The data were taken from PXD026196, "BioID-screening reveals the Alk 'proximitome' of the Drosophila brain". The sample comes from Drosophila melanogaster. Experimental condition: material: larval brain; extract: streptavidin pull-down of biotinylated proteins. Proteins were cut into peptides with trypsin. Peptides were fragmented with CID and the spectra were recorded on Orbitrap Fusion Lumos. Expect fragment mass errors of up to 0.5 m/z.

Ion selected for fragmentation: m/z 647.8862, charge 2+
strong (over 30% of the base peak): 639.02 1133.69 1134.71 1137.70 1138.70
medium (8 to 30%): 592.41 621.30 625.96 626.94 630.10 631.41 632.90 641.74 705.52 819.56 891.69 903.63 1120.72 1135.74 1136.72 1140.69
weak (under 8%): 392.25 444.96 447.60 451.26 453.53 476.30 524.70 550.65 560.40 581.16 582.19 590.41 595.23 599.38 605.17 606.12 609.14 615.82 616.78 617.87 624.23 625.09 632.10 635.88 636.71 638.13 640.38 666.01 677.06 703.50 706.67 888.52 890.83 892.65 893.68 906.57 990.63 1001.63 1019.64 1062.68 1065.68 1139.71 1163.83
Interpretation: (+304.21)-SSIINSLTR [0.99]
Monoisotopic mass: 1293.7577 Da
Intensity explained: 29%
Cleavages seen: 7 of 8
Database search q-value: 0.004
Protein's organism: Drosophila melanogaster
Annotated peaks: 392.25: b1, 451.26: a2, 476.30: y4, 590.41: y5, 592.41: b3, 639.02: precursor-H2O++, 703.50: y6, 705.52: b4, 706.67: b4 isotope, 819.56: b5, 888.52: b6-H2O, 903.63: y8, 906.57: b6, 1001.63: b7-H2O, 1019.64: b7, 1120.72: b8